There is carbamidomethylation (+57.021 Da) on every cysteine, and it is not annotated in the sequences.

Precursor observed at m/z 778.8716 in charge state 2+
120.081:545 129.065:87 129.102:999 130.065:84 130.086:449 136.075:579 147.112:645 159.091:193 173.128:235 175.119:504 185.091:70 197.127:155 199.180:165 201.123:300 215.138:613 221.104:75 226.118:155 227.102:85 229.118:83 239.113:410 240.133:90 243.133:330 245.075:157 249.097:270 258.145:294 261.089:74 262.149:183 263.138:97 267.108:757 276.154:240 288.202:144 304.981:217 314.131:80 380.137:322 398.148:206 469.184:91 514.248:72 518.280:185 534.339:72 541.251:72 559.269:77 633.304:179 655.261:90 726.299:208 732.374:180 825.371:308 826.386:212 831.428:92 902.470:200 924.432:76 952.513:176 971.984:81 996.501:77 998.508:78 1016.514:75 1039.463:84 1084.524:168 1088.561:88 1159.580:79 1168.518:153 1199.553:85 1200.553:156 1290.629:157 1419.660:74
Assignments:
147.112  y1 +K
276.154  y2 +E
518.280  y4 +EI
633.304  y5 +N(+0.98)
732.374  y6 +V
902.470  y8 +AV
1088.561  y9 +W
1159.580  y10 +A
1290.629  y11 +M
1419.660  y12 +E
267.108  b2 +HE
398.148  b3 +M
469.184  b4 +A
655.261  b5 +W
726.299  b6 +A
825.371  b7 +V
924.432  b8 +V
1039.463  b9 +N(+0.98)
1168.518  b10 +E
129.102  y1-H2O
130.086  y1-NH3
258.145  y2-H2O
249.097  b2-H2O
380.137  b3-H2O
239.113  a2
215.138  int. EI-CO
243.133  int. EI
245.075  int. N(+0.98)E
261.089  int. EM
159.091  W immonium
Proposed sequence: HEMAWAVVN(+0.98)EIEK, very strong, 99%
Mods: deamidation on N9; Formula: C69H105N17O22S; Calculated mass: 1555.7341 Da; Mass error: -3.5 ppm; Intensity explained: 60%; Backbone bonds with an ion: 12 of 12; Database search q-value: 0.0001; Precursor neutral mass: 1555.729 Da; Residues the ladder does not order: none

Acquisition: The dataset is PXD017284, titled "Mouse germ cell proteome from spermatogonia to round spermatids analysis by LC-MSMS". Organism(s): Mus musculus. Experimental condition: material: male germ cells; time: round spermatids; fraction: fraction 1. The sample was digested using trypsin. Setup: Q Exactive HF, HCD.